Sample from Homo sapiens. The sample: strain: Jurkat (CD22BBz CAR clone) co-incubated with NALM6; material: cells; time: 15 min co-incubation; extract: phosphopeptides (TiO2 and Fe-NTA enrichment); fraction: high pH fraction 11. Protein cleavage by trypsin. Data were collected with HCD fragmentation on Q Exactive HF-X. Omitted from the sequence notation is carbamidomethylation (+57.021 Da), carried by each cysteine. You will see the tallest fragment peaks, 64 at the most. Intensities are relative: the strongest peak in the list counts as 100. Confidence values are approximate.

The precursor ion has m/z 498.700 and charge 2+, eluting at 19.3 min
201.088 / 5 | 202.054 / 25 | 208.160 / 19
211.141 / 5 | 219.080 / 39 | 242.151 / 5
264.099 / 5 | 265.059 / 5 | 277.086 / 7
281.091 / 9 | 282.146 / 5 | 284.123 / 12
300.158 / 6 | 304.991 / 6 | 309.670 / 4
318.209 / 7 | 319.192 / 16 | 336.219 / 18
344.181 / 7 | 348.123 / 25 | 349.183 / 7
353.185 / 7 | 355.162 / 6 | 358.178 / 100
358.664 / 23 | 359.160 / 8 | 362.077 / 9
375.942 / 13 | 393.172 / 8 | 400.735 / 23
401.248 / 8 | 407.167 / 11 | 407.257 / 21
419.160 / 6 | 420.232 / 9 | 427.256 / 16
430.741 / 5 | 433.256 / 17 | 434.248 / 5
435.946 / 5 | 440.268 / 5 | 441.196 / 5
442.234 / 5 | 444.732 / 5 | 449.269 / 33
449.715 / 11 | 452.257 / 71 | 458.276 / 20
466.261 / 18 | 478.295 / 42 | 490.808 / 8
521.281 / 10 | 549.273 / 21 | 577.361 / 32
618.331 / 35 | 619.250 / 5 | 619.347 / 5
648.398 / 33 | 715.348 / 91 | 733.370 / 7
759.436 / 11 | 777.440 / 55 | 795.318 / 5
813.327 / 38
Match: LS[Phospho]PS[Phospho]PSSR[Label:13C(6)] - confident, 99%
Modified residues: phosphorylation on S2, phosphorylation on S4 and a heavy SILAC label on R8
Peak identities: [(452.257, "y4"), (619.250, "y5"), (358.664, "y6^2+"), (281.091, "b2"), (434.248, "y4-H2O"), (521.281, "y5-H3PO4"), (618.331, "y6-H3PO4"), (309.670, "y6-H3PO4^2+"), (393.172, "y7-H3PO4^2+"), (449.715, "precursor-H3PO4^2+")]